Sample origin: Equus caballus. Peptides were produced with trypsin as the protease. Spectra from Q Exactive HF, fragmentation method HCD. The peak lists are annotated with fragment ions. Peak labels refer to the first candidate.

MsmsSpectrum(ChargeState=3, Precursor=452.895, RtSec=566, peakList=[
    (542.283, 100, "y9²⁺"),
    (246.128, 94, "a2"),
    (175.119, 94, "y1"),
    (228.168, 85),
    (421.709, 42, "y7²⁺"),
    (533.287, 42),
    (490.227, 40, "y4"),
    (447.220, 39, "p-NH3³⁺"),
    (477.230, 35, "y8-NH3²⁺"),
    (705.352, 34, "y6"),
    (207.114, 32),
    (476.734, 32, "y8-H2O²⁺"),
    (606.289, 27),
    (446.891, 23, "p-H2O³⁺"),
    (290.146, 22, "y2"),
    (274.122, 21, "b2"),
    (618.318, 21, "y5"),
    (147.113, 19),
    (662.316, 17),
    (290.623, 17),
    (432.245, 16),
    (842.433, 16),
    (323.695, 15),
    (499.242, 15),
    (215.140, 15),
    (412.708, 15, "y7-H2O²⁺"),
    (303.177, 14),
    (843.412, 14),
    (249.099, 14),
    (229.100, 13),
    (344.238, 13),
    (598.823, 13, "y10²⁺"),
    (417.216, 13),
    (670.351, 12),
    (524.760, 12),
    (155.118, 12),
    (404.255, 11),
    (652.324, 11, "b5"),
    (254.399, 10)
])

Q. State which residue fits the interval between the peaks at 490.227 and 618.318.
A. It works out to 128.091, which fits lysine (K) (residue mass 128.095).

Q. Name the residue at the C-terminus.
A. R, that is, arginine.

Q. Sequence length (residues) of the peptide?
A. 11 amino acid residues.

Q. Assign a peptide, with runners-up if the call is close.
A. C[Carbamidomethyl]LLQHSKAEDR (prob. 0.99)

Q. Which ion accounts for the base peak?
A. The peak at m/z 542.283 comes from y9²⁺, that is, the last 9 residues (LQHSKAEDR), charge 2+.

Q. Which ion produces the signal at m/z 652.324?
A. Peak at m/z 652.324, assigned b5: the first 5 residues (CLLQH), charge 1+.